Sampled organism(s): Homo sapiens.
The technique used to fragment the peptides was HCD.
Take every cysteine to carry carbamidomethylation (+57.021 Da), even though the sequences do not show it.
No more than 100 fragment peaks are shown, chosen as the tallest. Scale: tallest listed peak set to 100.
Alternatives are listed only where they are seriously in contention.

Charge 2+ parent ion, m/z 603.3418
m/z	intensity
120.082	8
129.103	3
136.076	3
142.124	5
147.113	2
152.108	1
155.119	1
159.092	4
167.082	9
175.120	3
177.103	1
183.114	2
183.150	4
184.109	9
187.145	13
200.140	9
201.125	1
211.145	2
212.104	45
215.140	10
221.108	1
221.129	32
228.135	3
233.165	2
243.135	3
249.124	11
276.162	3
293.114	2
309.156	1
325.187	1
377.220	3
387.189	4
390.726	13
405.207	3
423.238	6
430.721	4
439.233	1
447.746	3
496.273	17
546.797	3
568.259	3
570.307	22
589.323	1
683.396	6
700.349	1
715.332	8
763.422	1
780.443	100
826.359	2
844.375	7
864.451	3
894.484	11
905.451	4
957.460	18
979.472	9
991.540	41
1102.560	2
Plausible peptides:
1. ITPNPIFFTR	99%
Theoretical neutral mass: 1204.6604 Da
Intensity explained: 74%
Protein match: Sulfite oxidase, mitochondrial (SUOX, P51687)
Position in protein: 208-217
Organism: Homo sapiens
Residues the ladder does not order: F8-T9
Peak labels:
120.082  imm(F)
175.120  y1
183.150  internal PI-CO
184.109  internal PN-CO
187.145  a2
211.145  internal PI
212.104  internal PN
215.140  b2
221.129  internal FT-CO
249.124  internal FT
309.156  internal PNP
325.187  internal NPI
390.726  y6++
423.238  y3
439.233  y7-NH3++
447.746  y7++
496.273  y8++
546.797  y9++
570.307  y4
683.396  y5
763.422  y6-NH3
780.443  y6
894.484  y7
991.540  y8